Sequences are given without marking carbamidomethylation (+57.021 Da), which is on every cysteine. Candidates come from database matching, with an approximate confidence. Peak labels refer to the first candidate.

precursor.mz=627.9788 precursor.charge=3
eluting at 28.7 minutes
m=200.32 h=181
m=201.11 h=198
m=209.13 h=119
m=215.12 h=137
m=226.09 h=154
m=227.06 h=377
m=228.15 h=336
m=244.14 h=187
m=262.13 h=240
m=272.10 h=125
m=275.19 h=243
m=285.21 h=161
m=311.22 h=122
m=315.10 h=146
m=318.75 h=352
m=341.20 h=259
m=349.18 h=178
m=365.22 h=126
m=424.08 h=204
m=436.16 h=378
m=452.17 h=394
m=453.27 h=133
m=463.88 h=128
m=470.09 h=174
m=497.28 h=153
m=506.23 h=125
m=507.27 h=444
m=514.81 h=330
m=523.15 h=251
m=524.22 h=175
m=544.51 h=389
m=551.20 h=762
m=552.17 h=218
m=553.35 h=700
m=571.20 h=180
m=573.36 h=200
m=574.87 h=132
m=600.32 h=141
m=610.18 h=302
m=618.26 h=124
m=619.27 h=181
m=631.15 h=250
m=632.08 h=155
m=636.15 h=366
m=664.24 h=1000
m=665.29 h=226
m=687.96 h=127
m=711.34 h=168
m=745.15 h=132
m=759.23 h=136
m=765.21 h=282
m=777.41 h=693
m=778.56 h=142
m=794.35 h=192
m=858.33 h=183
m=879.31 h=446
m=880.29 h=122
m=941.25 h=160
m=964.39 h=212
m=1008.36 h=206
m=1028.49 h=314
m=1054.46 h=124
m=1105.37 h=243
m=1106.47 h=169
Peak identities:
227.06,b4²⁺
262.13,y2
315.10,b3
318.75,y6²⁺
349.18,y3
436.16,y4
452.17,b4
453.27,b4 13C
507.27,y5
551.20,b5
552.17,b5 13C
553.35,y10²⁺
610.18,y11²⁺
618.26,y6-H2O
636.15,y6
664.24,b6
665.29,b6 13C
765.21,y7
777.41,b7
778.56,b7 13C
879.31,y8
880.29,y8 13C
1008.36,y9
1105.37,y10
1106.47,y10 13C
Best match: SVQHVLLPENEEASSDK [99%]
Modified residues: none
Chemical formula: C79H128N22O31
Calculated mass: 1880.9116 Da
Mass error: +1.6 ppm
Share of listed intensity explained: 54%
Protein: Sensor histidine kinase CssS (cssS, O32193)
Observed mass: 1880.915 Da

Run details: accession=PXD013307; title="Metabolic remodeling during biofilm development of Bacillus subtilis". Organism: Bacillus subtilis subsp. subtilis NCIB 3610 = ATCC 6051 = DSM 10. Conditions of this sample: strain: NCIB 3610; material: pellicle biofilm cells; time: 32 h. The sample was digested using trypsin. Fragmented by HCD. Fragment masses are of low resolution, good to about 0.5 m/z.